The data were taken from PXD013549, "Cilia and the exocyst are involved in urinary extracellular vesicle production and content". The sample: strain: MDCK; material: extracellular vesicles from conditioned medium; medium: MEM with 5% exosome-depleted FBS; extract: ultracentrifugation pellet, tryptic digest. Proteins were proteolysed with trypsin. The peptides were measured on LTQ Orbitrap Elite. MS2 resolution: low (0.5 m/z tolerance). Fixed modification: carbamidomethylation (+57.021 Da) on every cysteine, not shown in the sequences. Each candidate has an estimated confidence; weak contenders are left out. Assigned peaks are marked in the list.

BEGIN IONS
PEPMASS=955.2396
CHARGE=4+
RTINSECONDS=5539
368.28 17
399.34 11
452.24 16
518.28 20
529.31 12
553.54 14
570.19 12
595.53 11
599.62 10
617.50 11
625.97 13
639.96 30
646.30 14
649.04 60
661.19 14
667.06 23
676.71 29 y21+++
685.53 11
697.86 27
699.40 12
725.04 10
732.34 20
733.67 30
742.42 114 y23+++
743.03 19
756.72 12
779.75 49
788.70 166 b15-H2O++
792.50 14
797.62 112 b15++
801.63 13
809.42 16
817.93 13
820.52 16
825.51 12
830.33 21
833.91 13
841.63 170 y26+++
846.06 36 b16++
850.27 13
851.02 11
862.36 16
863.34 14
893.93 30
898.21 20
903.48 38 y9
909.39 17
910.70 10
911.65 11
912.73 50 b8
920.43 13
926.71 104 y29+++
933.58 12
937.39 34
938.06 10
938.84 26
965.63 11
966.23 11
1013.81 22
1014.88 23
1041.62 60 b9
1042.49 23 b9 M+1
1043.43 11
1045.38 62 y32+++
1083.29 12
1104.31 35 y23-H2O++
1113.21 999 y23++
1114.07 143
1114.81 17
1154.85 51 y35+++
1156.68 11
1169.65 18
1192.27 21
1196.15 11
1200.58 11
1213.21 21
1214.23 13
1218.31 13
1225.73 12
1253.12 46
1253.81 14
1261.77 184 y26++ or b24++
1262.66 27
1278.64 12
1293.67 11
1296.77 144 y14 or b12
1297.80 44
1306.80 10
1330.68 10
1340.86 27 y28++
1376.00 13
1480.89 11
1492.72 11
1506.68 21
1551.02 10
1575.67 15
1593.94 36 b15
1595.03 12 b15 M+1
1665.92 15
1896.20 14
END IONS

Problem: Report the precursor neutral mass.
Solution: By the relation M = (m/z − 1.00728) × 4, M is 3816.929 Da.

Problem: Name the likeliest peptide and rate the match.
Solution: DLQQSIAREPSAPSIPTPAYQSSPAGGHAPAPPTPAPR [confident, 99%]

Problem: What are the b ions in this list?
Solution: b8, b9, b15 and b16.

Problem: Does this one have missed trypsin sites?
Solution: 1; cleavage was missed after R8.

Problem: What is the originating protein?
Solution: Programmed cell death 6-interacting protein (PDCD6IP, A0A8C0PIN7), residues 708 to 745.

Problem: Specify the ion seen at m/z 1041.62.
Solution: m/z 1041.62 is identified as b9, representing the first 9 residues (DLQQSIARE), charge 1+.